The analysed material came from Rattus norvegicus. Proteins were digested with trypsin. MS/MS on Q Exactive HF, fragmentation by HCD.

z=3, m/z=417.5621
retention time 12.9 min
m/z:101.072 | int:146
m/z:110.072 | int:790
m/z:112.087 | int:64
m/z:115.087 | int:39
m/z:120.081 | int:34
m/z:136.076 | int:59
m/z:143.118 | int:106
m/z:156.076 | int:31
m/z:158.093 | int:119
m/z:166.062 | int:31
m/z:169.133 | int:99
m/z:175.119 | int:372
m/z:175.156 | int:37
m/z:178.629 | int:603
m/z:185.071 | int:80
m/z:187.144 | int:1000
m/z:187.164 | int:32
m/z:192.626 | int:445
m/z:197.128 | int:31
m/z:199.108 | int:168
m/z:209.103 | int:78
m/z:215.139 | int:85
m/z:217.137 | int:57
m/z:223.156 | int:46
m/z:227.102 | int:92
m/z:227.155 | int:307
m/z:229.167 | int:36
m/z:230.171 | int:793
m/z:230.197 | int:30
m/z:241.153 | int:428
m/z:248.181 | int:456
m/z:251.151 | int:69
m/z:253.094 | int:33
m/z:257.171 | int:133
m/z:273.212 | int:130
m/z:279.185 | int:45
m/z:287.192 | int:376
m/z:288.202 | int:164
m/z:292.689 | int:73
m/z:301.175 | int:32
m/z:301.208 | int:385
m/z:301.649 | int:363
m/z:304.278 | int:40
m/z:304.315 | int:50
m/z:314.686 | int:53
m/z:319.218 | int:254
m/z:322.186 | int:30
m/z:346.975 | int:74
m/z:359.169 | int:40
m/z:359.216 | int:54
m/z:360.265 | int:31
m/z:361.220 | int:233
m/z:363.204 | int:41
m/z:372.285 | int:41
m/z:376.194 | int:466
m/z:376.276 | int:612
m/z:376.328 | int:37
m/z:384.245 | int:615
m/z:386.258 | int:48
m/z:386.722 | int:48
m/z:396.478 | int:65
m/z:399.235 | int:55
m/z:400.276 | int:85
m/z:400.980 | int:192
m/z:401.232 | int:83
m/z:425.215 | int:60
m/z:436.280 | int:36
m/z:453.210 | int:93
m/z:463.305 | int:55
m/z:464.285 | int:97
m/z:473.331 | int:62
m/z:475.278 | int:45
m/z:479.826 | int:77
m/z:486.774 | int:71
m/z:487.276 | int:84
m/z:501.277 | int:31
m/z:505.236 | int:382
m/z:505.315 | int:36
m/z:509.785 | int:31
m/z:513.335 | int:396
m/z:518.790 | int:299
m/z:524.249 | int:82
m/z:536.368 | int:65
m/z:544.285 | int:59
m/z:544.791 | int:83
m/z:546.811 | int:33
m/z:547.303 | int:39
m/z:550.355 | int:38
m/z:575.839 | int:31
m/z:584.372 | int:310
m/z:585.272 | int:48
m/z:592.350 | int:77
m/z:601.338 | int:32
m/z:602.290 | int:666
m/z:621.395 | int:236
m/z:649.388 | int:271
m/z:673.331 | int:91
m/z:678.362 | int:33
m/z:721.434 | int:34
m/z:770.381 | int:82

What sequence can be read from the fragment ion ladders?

Neutral precursor mass: 1249.664 Da, from m/z 417.5621 at charge 3+.

Starting from water plus a proton (19.018), the y series reads from the C-terminus:
y1 175.119: +156.101 = R
y 376.194: +201.075 = possibly N + S
y 505.236: +129.042 = E
y 602.290: +97.054 = P
y 673.331: +71.041 = A
y 770.381: +97.050 = P
MH+ exceeds the last y ion by 480.29, corresponding to an unresolved gap

We read the b series from the N-terminus, starting from a proton (1.007):
b1 287.192: +286.185 = G with the terminal +229.16
b2 384.245: +97.053 = P
b 649.388: +265.143 = an unresolved gap

Given the precursor mass, the b ion at 384.245 and the y ion at 770.381 break bonds that are 97.05 apart: P

So far the sequence reads (tmt)-GPPPAPE[201.075 Da]R, with masses in place of the unread parts.

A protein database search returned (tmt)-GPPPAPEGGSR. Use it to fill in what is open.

GGS weighs 201.075, for the gap of 201.075.
The peptide's calculated mass is 1249.662 Da.

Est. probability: 99%
Explained peaks: 112.087 (imm(R-NH3)), 158.093 (y1-NH3), 175.119 (y1), 230.171 (cleaved tag), 287.192 (b1), 301.649 (y6++), 359.169 (y4-NH3), 363.204 (internal PPPA), 376.194 (y4), 384.245 (b2), 425.215 (y9-H2O++), 505.236 (y5), 602.290 (y6), 621.395 (a5), 649.388 (b5), 673.331 (y7), 770.381 (y8)